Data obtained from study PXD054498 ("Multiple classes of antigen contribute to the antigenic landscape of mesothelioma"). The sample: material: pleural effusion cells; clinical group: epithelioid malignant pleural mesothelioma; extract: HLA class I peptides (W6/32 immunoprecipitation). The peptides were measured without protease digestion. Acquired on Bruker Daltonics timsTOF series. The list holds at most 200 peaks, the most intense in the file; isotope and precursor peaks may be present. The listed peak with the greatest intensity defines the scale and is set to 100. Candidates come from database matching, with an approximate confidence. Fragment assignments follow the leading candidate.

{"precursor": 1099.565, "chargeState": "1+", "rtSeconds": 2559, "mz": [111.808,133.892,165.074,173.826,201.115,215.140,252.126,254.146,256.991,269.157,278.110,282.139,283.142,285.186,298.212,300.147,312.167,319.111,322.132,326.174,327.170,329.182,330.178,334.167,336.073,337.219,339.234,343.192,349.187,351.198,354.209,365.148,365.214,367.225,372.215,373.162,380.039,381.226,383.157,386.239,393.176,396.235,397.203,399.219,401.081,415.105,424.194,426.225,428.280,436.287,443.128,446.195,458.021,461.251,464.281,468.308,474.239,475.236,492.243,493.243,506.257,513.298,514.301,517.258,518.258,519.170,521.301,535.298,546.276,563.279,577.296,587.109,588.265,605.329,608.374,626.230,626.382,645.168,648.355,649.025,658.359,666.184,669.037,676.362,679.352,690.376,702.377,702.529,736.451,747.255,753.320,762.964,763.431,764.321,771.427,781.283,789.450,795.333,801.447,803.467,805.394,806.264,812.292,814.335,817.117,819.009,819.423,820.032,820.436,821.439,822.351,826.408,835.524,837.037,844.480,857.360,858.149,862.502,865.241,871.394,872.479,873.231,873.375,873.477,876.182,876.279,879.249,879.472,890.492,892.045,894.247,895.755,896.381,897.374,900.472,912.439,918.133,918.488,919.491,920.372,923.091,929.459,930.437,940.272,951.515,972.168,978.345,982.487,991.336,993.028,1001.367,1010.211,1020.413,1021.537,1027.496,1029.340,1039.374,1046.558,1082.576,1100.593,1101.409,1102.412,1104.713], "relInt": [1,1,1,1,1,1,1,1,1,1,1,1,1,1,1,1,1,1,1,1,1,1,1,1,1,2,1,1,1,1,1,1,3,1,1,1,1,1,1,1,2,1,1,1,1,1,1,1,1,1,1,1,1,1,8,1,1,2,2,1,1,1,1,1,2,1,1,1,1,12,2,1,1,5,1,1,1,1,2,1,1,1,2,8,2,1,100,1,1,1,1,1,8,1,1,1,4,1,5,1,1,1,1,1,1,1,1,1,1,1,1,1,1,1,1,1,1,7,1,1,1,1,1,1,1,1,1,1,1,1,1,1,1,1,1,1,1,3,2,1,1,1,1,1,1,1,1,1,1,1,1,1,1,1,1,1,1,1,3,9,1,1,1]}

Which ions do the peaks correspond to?
929.46 y8+
492.24 b5+
563.28 b6+
676.36 b7+
789.45 b8+
918.49 b9+
900.47 b9-H2O+
890.49 a9+
493.24 b5+ isotope
919.49 b9+ isotope

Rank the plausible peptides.
AVYSAAILEY
Match confidence: 99%

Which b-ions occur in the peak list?
b5, b6, b7, b8 and b9.